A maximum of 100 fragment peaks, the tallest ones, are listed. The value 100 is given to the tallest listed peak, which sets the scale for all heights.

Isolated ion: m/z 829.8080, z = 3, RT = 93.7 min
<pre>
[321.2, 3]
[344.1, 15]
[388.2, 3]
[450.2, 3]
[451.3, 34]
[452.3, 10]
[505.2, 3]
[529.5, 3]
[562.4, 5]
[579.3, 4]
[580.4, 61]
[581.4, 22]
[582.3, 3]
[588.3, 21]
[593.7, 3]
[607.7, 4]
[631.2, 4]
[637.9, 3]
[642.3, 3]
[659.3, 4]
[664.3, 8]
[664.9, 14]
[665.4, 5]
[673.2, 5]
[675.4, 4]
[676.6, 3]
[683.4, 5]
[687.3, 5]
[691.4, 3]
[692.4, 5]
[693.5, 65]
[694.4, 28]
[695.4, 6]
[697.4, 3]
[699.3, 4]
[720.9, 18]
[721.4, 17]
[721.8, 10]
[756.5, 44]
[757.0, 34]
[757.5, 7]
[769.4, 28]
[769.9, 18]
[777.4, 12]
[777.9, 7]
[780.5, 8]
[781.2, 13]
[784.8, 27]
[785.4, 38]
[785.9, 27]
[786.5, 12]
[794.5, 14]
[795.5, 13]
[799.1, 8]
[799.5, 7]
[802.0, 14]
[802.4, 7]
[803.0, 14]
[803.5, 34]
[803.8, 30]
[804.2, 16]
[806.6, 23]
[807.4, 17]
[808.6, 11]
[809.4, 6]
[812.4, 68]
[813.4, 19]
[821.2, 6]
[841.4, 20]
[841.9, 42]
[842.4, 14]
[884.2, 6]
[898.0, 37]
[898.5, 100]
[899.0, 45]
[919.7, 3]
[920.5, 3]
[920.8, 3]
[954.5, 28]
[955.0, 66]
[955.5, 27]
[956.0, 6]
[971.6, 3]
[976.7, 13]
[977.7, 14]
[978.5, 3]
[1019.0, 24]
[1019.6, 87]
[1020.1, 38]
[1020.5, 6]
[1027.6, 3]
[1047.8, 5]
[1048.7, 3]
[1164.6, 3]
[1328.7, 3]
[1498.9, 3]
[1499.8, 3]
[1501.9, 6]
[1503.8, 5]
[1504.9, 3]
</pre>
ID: [TMTpro]-HSYSNTGYILAGLIIEK[TMTpro] - 0.98
Mods: a TMTpro tag on the N-terminus and a TMTpro tag on K17
Molecular formula: C102[13C]14H185N23[15N]4O32
Calculated monoisotopic mass: 2486.4030 Da
Intensity explained: 37%
Bonds covered: 10 of 16
Source protein: D-alanyl-D-alanine carboxypeptidase (KY5_2683c, A0A291Q7J8)
Position in protein: 193-209
Species: Streptomyces formicae
Measured neutral mass: 2486.402 Da
Order not shown by the fragments: H1-S2, S4-Y8
Peak assignments: {"b15(2+)": 955.0, "y3": 693.5, "y2": 580.4, "y14(2+)": 899.0, "b11(2+)": 756.5, "b13(2+)": 841.9, "b12(2+)": 785.4, "b14(2+)": 898.0, "y1": 451.3, "y3 iso1": 694.4, "b16(2+)": 1019.0, "y4": 806.6, "y2 iso1": 581.4, "b10(2+)": 720.9, "y6": 976.7, "y1 iso1": 452.3, "b9(2+) or a3": 664.3, "b3": 692.4, "y7": 1047.8, "y2-H2O": 562.4, "b8(2+)": 607.7, "y5": 919.7, "y7 iso1": 1048.7, "b2": 529.5}

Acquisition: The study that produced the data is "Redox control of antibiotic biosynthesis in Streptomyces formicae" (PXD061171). Species sampled: Streptomyces formicae. Sample details: material: whole-cell biomass; medium: SFM agar; time: 5 days growth. The digesting enzyme was trypsin. Fragmentation was carried out by CID, with Orbitrap Eclipse as the instrument. The fragment scans are low resolution (about ±0.5 m/z).